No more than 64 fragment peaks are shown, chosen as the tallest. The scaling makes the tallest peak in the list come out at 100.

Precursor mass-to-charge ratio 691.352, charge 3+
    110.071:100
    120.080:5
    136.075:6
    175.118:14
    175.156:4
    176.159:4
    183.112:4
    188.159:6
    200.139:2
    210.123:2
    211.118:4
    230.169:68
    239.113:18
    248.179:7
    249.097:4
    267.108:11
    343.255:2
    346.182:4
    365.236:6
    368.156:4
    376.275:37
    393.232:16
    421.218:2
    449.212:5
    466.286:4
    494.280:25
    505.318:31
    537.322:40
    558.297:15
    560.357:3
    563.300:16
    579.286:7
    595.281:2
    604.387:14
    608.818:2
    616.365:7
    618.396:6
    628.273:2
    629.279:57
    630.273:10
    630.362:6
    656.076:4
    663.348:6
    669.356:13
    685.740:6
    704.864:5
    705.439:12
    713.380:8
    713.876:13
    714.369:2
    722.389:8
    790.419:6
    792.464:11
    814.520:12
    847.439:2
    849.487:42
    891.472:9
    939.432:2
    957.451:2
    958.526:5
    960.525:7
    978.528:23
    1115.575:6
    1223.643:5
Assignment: (tmt)-FTC(triox)QVTHEGSTVEK(tmt), highly likely
Modifications: a TMT 6/10/11-plex tag on the N-terminus, trioxidation on C3 and a TMT 6/10/11-plex tag on K14; Formula: C82[13C]8H144N20[15N]2O31S; Explained intensity: 63%; Backbone bonds with an ion: 10 of 13; Measured neutral mass: 2071.034 Da
What each peak is:
mz,ion
376.275,y1
505.318,y2
604.387,y3
705.439,y4
792.464,y5
849.487,y6
978.528,y7
558.297,y8 2+
608.818,y9 2+
722.389,y11 2+
629.279,b3
957.451,b6
960.525,y7-H2O
713.380,y11-H2O 2+
713.876,y11-NH3 2+
211.118,TH-CO internal
239.113,TH internal
249.097,HE-H2O internal
267.108,HE internal
368.156,THE internal
110.071,Imm-H
120.080,Imm-F
230.169,whole tag

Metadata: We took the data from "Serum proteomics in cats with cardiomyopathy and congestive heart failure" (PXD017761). Sample organism: Felis catus. The study looks for serum protein biomarkers of feline primary cardiomyopathy with congestive heart failure. Serum from cats with cardiomyopathy and congestive heart failure, cats with asymptomatic cardiomyopathy and healthy cats was compared by TMT-based quantitative proteomics. Each run is a TMT sixplex pool of five samples plus a pooled internal standard. Experimental condition: material: serum. Proteins were digested with trypsin. The peptides were measured on Q Exactive.